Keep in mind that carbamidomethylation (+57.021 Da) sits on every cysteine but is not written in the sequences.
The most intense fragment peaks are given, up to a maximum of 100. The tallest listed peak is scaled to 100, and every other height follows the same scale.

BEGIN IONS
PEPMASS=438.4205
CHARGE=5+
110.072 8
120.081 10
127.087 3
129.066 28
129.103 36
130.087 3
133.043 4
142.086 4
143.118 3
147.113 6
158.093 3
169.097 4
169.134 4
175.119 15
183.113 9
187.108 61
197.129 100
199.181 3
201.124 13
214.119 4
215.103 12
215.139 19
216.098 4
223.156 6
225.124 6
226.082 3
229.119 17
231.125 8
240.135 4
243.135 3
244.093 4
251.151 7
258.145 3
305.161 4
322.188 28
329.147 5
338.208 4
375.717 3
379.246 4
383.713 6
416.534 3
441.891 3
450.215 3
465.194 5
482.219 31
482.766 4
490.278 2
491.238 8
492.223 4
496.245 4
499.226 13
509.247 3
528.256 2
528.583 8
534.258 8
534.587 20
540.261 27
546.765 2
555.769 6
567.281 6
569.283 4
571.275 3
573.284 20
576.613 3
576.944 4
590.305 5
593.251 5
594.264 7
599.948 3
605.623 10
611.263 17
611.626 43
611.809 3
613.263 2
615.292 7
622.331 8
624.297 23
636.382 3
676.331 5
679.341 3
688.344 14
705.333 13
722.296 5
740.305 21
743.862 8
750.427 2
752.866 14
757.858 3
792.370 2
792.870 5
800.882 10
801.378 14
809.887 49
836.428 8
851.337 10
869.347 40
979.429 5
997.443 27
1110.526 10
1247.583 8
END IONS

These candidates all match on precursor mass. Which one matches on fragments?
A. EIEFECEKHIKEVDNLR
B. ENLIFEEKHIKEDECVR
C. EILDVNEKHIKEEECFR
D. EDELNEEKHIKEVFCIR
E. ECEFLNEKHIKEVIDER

Choose C, EILDVNEKHIKEEECFR.

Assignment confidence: 0.99
Ions assigned: 110.07: imm(H), 120.08: imm(F), 133.04: imm(C(cam)), 158.09: y(1)-NH3, 175.12: y(1), 187.11: internal-DV-CO, 201.12: internal-LD-CO, 214.12: internal-VN, 215.10: internal-DV, 215.14: a(2), 216.10: internal-NE-CO, 223.16: internal-HI-CO, 225.12: b(2)-H2O, 226.08: internal-NE-H2O, 229.12: internal-LD, 240.14: internal-EK-H2O, 243.14: b(2), 244.09: internal-NE, 251.15: internal-HI, 258.15: internal-EK, 305.16: y(2)-NH3, 322.19: y(2), 329.15: internal-DVN, 338.21: b(3)-H2O, 379.25: internal-KHI, 416.53: y(9)+++, 465.19: y(3)-NH3, 482.22: y(3), 499.23: y(7)++, 509.25: internal-NEKH, 540.26: y(12)+++, 546.77: y(8)-H2O++, 555.77: y(8)++, 573.28: y(13)+++, 593.25: y(4)-H2O, 611.26: y(4), 611.63: y(14)+++, 615.29: y(9)-H2O++, 624.30: y(9)++, 679.34: y(10)-H2O++, 688.34: y(10)++, 722.30: y(5)-H2O, 740.31: y(5), 743.86: y(11)-H2O++, 752.87: y(11)++, 800.88: y(12)-H2O++, 801.38: y(12)-NH3++, 809.89: y(12)++, 851.34: y(6)-H2O, 869.35: y(6), 979.43: y(7)-H2O, 997.44: y(7), 1110.53: y(8), 1247.58: y(9)